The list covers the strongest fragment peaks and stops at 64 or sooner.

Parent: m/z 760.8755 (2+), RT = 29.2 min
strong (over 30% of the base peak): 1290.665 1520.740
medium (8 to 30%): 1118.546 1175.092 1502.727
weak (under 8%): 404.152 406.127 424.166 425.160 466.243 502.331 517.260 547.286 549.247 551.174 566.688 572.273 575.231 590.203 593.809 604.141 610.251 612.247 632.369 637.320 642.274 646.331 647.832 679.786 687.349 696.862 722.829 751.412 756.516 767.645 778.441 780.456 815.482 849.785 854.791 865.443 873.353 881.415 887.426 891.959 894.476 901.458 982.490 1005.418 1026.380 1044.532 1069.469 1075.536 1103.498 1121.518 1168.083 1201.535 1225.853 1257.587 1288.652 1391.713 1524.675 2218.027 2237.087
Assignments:
425.160	b4-NH3+
502.331	y4+
610.251	b5-H2O+
637.320	y10-NH3++
687.349	y11-H2O++
778.441	y6+
873.353	b7-NH3+
1290.665	y10+
1391.713	y11+
1520.740	precursor+
Leading candidate: ETPNWDFEQVKK
How sure: 90%
Modified residues: none
Share of listed intensity explained: 48%
Bonds covered: 4 of 11
Source protein: Alpha-1,2-mannosidase, putative (SAMN05444388_105105, A0A1M5NS02)
Position in protein: 311-322
Taxon: Flavobacterium johnsoniae
Measured neutral mass: 1519.736 Da

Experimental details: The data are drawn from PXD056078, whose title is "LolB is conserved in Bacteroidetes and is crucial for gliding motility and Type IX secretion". The sample was sourced from Flavobacterium johnsoniae. Outer membrane fractions of Flavobacterium johnsoniae wild type and lolA1 or lolB1 deletion strains grown in rich CYE medium were compared by label-free proteomics. The aim was to see which outer membrane proteins and lipoproteins, especially gliding and Type IX secretion components, depend on LolA1 and LolB1. Digestion: trypsin. Mass spectrometer used: timsTOF Pro.